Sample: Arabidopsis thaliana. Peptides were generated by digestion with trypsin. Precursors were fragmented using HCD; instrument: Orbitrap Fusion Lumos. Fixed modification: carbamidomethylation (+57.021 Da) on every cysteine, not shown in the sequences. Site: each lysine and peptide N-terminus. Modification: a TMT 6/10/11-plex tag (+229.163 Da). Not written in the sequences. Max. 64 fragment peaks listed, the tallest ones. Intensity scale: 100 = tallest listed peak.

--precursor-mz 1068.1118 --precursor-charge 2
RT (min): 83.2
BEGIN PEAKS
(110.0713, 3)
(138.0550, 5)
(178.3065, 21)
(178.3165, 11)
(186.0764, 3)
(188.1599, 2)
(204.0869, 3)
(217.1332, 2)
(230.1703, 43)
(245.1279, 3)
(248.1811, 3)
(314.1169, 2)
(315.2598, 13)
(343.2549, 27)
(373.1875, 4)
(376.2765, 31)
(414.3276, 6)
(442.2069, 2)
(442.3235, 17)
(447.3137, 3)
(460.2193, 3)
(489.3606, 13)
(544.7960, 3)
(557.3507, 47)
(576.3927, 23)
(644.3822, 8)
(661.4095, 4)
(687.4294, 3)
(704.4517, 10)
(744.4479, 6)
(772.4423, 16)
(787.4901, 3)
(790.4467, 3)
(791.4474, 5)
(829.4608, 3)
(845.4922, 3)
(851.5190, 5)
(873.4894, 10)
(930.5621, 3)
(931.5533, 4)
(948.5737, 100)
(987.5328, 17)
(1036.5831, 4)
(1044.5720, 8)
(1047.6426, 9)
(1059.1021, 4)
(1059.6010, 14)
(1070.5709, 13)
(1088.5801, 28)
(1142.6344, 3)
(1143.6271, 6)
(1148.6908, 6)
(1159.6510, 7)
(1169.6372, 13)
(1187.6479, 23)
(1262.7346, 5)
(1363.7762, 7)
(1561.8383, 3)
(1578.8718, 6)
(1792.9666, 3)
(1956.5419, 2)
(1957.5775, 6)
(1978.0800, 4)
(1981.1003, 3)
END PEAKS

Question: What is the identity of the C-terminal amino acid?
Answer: K, lysine.

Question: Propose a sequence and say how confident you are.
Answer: LVDSQTNTVPFQSLK
Conf.: 99%
Alternatives: none close

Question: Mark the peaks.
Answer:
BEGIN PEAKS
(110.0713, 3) [unassigned]
(138.0550, 5) [unassigned]
(178.3065, 21) [unassigned]
(178.3165, 11) [unassigned]
(186.0764, 3) [unassigned]
(188.1599, 2) [unassigned]
(204.0869, 3) [unassigned]
(217.1332, 2) [int PF-CO]
(230.1703, 43) [whole tag]
(245.1279, 3) [int PF]
(248.1811, 3) [unassigned]
(314.1169, 2) [unassigned]
(315.2598, 13) [a1]
(343.2549, 27) [b1]
(373.1875, 4) [int PFQ]
(376.2765, 31) [y1]
(414.3276, 6) [a2]
(442.2069, 2) [unassigned]
(442.3235, 17) [b2]
(447.3137, 3) [unassigned]
(460.2193, 3) [int PFQS]
(489.3606, 13) [y2]
(544.7960, 3) [unassigned]
(557.3507, 47) [b3]
(576.3927, 23) [y3]
(644.3822, 8) [b4]
(661.4095, 4) [unassigned]
(687.4294, 3) [y4-NH3]
(704.4517, 10) [y4]
(744.4479, 6) [a5]
(772.4423, 16) [b5]
(787.4901, 3) [unassigned]
(790.4467, 3) [unassigned]
(791.4474, 5) [unassigned]
(829.4608, 3) [unassigned]
(845.4922, 3) [a6]
(851.5190, 5) [y5]
(873.4894, 10) [b6]
(930.5621, 3) [y6-H2O]
(931.5533, 4) [y6-NH3]
(948.5737, 100) [y6]
(987.5328, 17) [b7]
(1036.5831, 4) [unassigned]
(1044.5720, 8) [unassigned]
(1047.6426, 9) [y7]
(1059.1021, 4) [precursor-H2O++]
(1059.6010, 14) [precursor-NH3++]
(1070.5709, 13) [b8-H2O]
(1088.5801, 28) [b8]
(1142.6344, 3) [unassigned]
(1143.6271, 6) [unassigned]
(1148.6908, 6) [y8]
(1159.6510, 7) [a9]
(1169.6372, 13) [b9-H2O]
(1187.6479, 23) [b9]
(1262.7346, 5) [y9]
(1363.7762, 7) [y10]
(1561.8383, 3) [y12-NH3]
(1578.8718, 6) [y12]
(1792.9666, 3) [y14]
(1956.5419, 2) [unassigned]
(1957.5775, 6) [unassigned]
(1978.0800, 4) [unassigned]
(1981.1003, 3) [unassigned]
END PEAKS

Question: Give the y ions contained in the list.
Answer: y1, y2, y3, y4, y5, y6, y7, y8, y9, y10, y12 and y14.

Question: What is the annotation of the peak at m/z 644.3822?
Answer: m/z 644.3822 = b4; the first 4 residues (LVDS), charge 1+.

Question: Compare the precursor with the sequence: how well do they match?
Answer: Error in ppm: +2.4 (calculated m/z 1068.1093).

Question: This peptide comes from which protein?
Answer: (thale cress) hypothetical protein (At5g39590, A0A178UH81), residues 38 to 52; number of other genes with the same peptide: 2.